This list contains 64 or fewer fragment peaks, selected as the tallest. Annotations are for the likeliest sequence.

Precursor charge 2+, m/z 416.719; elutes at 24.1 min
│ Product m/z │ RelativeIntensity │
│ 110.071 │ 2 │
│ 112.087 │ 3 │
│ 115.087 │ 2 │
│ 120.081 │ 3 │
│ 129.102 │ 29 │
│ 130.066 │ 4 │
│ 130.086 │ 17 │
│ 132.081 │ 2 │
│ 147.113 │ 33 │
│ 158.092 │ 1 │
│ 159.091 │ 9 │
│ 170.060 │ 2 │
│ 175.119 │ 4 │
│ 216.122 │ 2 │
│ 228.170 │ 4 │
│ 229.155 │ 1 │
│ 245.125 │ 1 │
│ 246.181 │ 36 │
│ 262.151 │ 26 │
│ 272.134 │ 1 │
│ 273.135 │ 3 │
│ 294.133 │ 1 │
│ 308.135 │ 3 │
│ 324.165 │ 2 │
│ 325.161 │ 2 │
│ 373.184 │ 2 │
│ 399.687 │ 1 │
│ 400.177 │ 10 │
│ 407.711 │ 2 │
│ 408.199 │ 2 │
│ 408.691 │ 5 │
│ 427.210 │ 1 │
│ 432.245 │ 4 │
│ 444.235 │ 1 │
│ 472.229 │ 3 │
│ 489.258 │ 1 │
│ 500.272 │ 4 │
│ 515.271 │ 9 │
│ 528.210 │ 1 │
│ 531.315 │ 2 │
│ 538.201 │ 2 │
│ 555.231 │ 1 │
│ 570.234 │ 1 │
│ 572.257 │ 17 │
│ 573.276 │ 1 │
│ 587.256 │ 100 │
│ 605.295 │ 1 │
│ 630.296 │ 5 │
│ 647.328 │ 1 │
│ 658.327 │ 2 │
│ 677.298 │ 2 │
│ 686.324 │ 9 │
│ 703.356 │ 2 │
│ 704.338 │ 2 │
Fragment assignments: y1 +K 147.11, y2 +V 246.18, b4 472.23, b5 +D 587.26, b5²⁺ 294.13, b6 +V 686.32, y1-H2O 129.10, y1-NH3 130.09, y2-H2O 228.17, y2-NH3 229.16, y6-H2O 658.33, b5-NH3 570.23, a4 444.24, prec-H2O²⁺ 407.71, prec-NH3²⁺ 408.20, R-NH3 immonium 112.09
Peptide candidates:
#1 RSNNDVK 75%
#2 something unlisted 25%

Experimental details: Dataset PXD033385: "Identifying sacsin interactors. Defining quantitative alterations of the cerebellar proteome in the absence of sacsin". The study covers Homo sapiens and Mus musculus. The study asks what sacsin, the protein lost in the neurodegenerative ataxia ARSACS, does in neurons. Endogenous sacsin was immunoprecipitated from SH-SY5Y cells differentiated into neurons, with SACS knockout cells as the negative control, to find its interactors. Label-free proteomics compared cerebella of 5-month-old Sacs knockout and wild-type mice (3 each, each injected twice). Experimental condition: strain: C57BL/6; material: cerebellum; genotype: wild type; extract: whole tissue lysate (8 M urea); method: Orbitrap Exploris 480. Proteins were digested with trypsin. MS2 fragmentation method: HCD.